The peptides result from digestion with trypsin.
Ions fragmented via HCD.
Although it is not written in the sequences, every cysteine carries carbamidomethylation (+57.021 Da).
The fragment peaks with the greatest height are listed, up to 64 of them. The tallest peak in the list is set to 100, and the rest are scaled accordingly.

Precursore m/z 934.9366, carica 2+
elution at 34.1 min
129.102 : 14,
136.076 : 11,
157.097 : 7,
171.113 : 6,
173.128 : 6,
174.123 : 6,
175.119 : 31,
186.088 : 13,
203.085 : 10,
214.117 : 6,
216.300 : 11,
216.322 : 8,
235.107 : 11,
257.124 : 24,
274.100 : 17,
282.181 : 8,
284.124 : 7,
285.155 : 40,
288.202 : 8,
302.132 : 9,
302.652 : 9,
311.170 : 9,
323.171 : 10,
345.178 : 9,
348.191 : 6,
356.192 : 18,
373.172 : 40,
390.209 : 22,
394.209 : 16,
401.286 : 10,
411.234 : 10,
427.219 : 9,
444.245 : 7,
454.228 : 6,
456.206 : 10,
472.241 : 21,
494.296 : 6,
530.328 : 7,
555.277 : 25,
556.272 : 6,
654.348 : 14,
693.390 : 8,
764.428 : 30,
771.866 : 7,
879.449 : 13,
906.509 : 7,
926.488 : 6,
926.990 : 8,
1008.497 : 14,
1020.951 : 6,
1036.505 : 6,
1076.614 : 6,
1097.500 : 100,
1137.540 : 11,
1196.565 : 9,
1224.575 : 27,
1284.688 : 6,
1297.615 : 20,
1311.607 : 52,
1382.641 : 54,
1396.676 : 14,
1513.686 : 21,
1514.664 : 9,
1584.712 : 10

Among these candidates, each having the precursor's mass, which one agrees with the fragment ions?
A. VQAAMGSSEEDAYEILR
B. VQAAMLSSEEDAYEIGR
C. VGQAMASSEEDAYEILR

(C)

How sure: 99%
Ions assigned: 129.102 is a2, 136.076 is Imm-Y, 157.097 is b2, 175.119 is y1, 257.124 is internal GQA, 285.155 is b3, 288.202 is y2, 356.192 is b4, 401.286 is y3, 530.328 is y4, 693.390 is y5, 764.428 is y6, 879.449 is y7, 1008.497 is y8, 1137.540 is y9, 1224.575 is y10, 1311.607 is y11, 1382.641 is y12, 1513.686 is y13, 1584.712 is y14
Probably co-isolated: VSDAVVTVPAYFNDSQR/2 at m/z 934.46, with 302.132 is b3, 373.172 is b4, 390.209 is y3, 472.241 is b5, 1097.500 is y9, 1196.565 is y10, 1297.615 is y11, 1396.676 is y12